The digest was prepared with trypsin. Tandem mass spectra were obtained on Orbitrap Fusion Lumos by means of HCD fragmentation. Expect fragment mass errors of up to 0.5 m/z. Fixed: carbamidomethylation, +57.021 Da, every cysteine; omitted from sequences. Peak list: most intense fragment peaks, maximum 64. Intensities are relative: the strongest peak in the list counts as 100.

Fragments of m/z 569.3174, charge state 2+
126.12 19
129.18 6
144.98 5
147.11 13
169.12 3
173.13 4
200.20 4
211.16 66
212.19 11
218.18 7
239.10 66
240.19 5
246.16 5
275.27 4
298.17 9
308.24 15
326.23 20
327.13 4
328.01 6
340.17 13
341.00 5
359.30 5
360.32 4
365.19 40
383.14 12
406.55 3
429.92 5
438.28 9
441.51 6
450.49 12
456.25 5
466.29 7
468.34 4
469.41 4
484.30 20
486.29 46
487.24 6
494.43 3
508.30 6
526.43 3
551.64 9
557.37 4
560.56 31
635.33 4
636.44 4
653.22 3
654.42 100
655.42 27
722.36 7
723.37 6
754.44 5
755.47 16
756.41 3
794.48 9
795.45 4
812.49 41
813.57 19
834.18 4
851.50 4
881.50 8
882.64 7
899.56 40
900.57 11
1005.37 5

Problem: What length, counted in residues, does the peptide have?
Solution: Peptide length = 11 residues.

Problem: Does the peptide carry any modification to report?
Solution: Yes, this peptide has formylation on the N-terminus.

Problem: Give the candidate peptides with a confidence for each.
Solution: [Formyl]-PLSGTPAPNKK (prob. 90%)

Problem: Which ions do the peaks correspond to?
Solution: y1 147.11, y2 275.27, y4 486.29, y5 557.37, y6 654.42, y7 755.47, y8 812.49, y9 899.56, y9++ 450.49, b1 126.12, b2 239.10, b3 326.23, b4 383.14, b5 484.30, y1-H2O 129.18, y4-H2O 468.34, y6-H2O 636.44, y8-H2O 794.48, y9-H2O 881.50, b3-H2O 308.24, b4-H2O 365.19, b5-H2O 466.29, a2 211.16, a3 298.17, a5 456.25, precursor-H2O++ 560.56, y4 M+1 487.24, y6 M+1 655.42, y7 M+1 756.41, y8 M+1 813.57, y9 M+1 900.57

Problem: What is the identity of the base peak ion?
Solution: That peak, m/z 654.42, is y6: the last 6 residues (PAPNKK), charge 1+.